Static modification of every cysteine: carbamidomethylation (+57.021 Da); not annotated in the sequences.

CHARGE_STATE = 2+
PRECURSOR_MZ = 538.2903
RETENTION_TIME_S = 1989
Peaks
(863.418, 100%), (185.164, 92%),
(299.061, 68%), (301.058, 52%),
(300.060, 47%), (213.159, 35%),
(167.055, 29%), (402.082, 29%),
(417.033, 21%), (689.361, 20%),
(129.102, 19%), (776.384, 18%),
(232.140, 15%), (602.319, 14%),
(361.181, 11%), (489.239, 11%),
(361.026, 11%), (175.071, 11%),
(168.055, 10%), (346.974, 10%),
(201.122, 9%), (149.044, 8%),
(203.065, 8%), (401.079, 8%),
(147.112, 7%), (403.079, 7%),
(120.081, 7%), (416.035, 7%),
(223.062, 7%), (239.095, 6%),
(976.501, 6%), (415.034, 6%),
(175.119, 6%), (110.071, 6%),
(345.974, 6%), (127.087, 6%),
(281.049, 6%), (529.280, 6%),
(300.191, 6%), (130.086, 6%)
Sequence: VLSSSLQDAR
Confidence in the match: 0.99
Elemental formula: C44H78N14O17 | Theoretical neutral mass: 1074.5669 Da | Mass error: -0.8 ppm | Cleavages seen: 8 of 9 | Protein match: COPII subunit (DASC09_005790, A0AAV5QFY2) | Observed mass: 1074.566 Da
What each peak is: 175.119 [y1], 361.181 [y3], 489.239 [y4], 602.319 [y5], 689.361 [y6], 776.384 [y7], 863.418 [y8], 976.501 [y9], 213.159 [b2], 300.191 [b3], 185.164 [a2], 529.280 [p-H2O²⁺], 175.071 [int SS], 201.122 [int LS]

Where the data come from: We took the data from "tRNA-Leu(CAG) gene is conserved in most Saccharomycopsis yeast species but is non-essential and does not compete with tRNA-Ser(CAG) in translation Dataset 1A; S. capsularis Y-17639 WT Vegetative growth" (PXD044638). Biological source: Saccharomycopsis capsularis. The study tests whether the conserved tRNA-Leu(CAG) gene in Saccharomycopsis yeasts leads to leucine translation of CUG codons, which are normally read as serine. This dataset holds proteomics of wild-type S. capsularis grown vegetatively on YPD agar, measured as whole cell lysates or pseudo-fractions. Conditions of this sample: strain: NRRL Y-17639; genotype: wild type; material: cells; medium: YPD agar; time: vegetative growth, 3 days. Digest: trypsin. Instrument: Q Exactive, HCD.